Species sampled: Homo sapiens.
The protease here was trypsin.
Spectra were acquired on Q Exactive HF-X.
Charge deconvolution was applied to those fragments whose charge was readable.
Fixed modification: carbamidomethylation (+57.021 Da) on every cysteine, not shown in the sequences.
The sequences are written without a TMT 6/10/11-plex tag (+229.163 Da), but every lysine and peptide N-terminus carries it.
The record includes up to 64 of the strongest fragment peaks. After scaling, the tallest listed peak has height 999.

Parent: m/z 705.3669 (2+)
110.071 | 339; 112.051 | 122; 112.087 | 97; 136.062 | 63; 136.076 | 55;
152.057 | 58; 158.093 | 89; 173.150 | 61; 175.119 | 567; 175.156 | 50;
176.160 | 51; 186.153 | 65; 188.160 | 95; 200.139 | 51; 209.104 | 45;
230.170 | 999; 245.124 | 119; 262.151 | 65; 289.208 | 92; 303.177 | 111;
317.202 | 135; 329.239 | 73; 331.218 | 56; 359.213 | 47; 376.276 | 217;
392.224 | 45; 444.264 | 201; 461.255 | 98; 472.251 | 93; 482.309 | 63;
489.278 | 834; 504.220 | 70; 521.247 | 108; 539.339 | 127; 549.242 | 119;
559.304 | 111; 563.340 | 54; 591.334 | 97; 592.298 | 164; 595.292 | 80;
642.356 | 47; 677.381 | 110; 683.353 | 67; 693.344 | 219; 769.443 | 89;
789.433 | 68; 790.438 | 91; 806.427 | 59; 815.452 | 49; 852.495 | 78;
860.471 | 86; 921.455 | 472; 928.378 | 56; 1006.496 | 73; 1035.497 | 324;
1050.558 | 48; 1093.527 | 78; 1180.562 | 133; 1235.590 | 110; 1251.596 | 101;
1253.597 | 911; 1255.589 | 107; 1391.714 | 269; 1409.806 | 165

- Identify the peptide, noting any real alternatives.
  SSGMTLDNISR
Conf.: confident, 99%

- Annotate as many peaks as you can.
  112.087: immonium R-NH3, 158.093: y1-NH3, 175.119: y1, 230.170: intact tag, 245.124: y2-NH3, 262.151: y2, 289.208: a1, 317.202: b1, 461.255: b3, 472.251: y4-NH3, 489.278: y4, 592.298: b4, 693.344: b5, 806.427: b6, 921.455: b7, 1006.496: y9, 1035.497: b8, 1093.527: y10

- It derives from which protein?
  NADPH-dependent 3-demethoxyubiquinone 3-hydroxylase, mitochondrial (COQ7, Q99807), residues 36 to 46.

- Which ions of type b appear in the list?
  b1, b3, b4, b5, b6, b7 and b8.